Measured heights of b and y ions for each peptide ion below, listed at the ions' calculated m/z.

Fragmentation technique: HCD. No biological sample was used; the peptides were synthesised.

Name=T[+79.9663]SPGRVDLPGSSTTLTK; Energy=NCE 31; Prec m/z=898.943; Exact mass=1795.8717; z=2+
# peak_mz	Relative	Ion
147.113	220	y1
248.160	440	y2
361.245	200	y3
462.292	70	y4
563.340	60	y5
764.920	290	y15(2+)
808.436	999	y16(2+)
891.478	360	y9
1004.562	340	y10
1119.589	70	y11

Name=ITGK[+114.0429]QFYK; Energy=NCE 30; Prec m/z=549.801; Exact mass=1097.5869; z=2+
# peak_mz	Relative	Ion
147.113	170	y1
215.139	280	b2
310.176	120	y2
414.224	40	y5(2+)
442.735	100	y6(2+)
457.245	90	y3
493.259	430	y7(2+)
514.298	30	b4
585.303	130	y4
642.357	20	b5
789.425	30	b6
827.441	120	y5
884.462	999	y6
952.489	40	b7
985.510	789	y7

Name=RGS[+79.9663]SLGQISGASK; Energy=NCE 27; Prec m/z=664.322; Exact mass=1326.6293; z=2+
# peak_mz	Relative	Ion
147.113	410	y1
214.130	340	b2
234.145	999	y2
305.182	220	y3
362.203	490	y4
381.128	210	b3
440.208	100	b8(2+)
449.235	919	y5
468.160	70	b4
483.724	40	b9(2+)
512.235	70	b10(2+)
547.753	90	b11(2+)
562.320	330	y6
581.244	280	b5
591.269	50	b12(2+)
638.266	140	b6
690.378	80	y7
747.400	380	y8
766.324	500	b7
860.484	150	y9
879.408	539	b8
947.516	639	y10
966.440	120	b9
1023.462	140	b10
1094.499	549	b11
1114.514	180	y11
1181.531	170	b12

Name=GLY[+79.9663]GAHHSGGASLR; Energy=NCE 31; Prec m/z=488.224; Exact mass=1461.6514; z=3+
# peak_mz	Relative	Ion
171.113	90	b2
175.119	50	y1
375.235	20	y3
392.707	140	y8(2+)
408.663	20	b7(2+)
414.142	50	b3
446.272	10	y4
461.236	130	y9(2+)
471.164	10	b4
496.755	30	y10(2+)
503.294	40	y5
525.265	180	y11(2+)
542.201	10	b5
560.315	160	y6
646.780	999	y12(2+)
647.347	230	y7
679.260	80	b6
784.406	190	y8

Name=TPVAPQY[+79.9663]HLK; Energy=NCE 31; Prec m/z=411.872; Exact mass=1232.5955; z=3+
# peak_mz	Relative	Ion
147.113	130	y1
199.108	50	b2
260.197	50	y2
298.176	10	b3
369.213	40	b4
384.676	10	y5(2+)
397.256	30	y3
433.202	999	y6(2+)
468.721	310	y7(2+)
518.255	40	y8(2+)
566.781	20	y9(2+)
640.285	140	y4
768.344	90	y5
865.397	300	y6
936.434	120	y7

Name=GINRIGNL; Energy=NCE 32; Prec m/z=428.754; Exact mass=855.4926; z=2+
# peak_mz	Relative	Ion
132.102	160	y1
171.113	100	b2
246.145	30	y2
285.156	30	b3
441.257	280	b4
554.341	80	b5
572.352	80	y5
611.362	140	b6
686.394	999	y6
725.405	320	b7